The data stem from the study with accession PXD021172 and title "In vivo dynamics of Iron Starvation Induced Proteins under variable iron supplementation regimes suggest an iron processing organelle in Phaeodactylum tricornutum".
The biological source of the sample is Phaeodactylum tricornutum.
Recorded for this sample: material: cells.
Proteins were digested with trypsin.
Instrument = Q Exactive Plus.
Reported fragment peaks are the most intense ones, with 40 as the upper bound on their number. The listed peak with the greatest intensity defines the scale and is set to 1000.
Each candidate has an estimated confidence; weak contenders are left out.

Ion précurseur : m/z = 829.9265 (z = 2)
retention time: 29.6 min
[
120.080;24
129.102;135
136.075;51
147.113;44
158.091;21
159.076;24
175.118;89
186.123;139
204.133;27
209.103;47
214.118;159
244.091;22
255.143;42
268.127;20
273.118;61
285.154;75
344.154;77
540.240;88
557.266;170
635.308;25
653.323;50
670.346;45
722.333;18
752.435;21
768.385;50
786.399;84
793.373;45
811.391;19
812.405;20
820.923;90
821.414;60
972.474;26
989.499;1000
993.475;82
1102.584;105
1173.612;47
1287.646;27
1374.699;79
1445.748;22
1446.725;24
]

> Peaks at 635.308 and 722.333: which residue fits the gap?
The residue mass of serine (S) is 87.032, which matches the gap of 87.025.

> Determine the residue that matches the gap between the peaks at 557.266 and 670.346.
The difference is 113.080, which corresponds to leucine or isoleucine (L/I), residue mass 113.084.

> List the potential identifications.
NVASNAIPVASTSANSR, probability 0.99

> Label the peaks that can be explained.
989.499 y10 | 557.266 b6 | 214.118 b2 | 186.123 a2 | 1102.584 y11 | 820.923 parent-H2O^2 | 175.118 y1 | 540.240 b6-NH3 | 1374.699 y14 | 344.154 ASNA internal | 285.154 b3 | 273.118 ASN internal | 821.414 parent-NH3^2 | 653.323 b7-NH3 | 1173.612 y12 | 670.346 b7 | 793.373 y8 | 1287.646 y13 | 972.474 y10-NH3 | 635.308 y6 | 159.076 AS internal | 1445.748 y15 | 158.091 y1-NH3 | 268.127 b3-NH3 | 722.333 y7